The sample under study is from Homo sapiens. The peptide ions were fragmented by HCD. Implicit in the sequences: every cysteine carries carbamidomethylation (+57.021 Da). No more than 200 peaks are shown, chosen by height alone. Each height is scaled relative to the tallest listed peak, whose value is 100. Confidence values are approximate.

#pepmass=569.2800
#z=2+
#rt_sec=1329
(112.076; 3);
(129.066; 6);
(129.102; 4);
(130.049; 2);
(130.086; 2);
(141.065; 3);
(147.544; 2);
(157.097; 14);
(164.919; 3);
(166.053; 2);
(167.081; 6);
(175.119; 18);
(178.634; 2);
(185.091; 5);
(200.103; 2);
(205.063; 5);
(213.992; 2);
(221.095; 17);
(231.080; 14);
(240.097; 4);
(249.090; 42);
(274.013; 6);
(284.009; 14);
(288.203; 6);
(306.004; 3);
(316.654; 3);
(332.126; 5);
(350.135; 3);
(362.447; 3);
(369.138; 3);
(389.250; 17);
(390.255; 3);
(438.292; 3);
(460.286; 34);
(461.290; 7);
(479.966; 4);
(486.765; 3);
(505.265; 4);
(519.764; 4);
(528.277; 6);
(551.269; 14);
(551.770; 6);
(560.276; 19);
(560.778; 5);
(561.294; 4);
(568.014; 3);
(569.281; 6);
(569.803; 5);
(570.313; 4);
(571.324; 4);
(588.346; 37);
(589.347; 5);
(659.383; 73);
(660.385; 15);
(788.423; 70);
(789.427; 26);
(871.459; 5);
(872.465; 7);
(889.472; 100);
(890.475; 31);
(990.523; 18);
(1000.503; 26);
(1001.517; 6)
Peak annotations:
| m/z | ion |
|---|---|
| 175.119 | y1 |
| 288.203 | y2 |
| 389.250 | y3 |
| 460.286 | y4 |
| 588.346 | y5 |
| 659.383 | y6 |
| 788.423 | y7 |
| 889.472 | y8 |
| 990.523 | y9 |
| 249.090 | b2 |
| 350.135 | b3 |
| 571.324 | y5-17 |
| 871.459 | y8-18 |
| 185.091 | b2-64 |
| 231.080 | b2-18 |
| 332.126 | b3-18 |
| 221.095 | a2 |
| 560.276 | precursor-18(2+) |
| 569.281 | precursor(2+) |
| 200.103 | int(AQ) |
| 390.255 | y3+i |
| 461.290 | y4+i |
| 560.778 | precursor-18(2+)+i |
| 589.347 | y5+i |
| 660.385 | y6+i |
| 789.427 | y7+i |
| 890.475 | y8+i |
Top candidate: M[Oxidation]TTEAQATIR (0.99)
PTMs: oxidation on M1; Calculated monoisotopic mass: 1136.5496 Da; Mass error: -3.6 ppm; Protein's organism: Homo sapiens; Precursor neutral mass: 1136.545 Da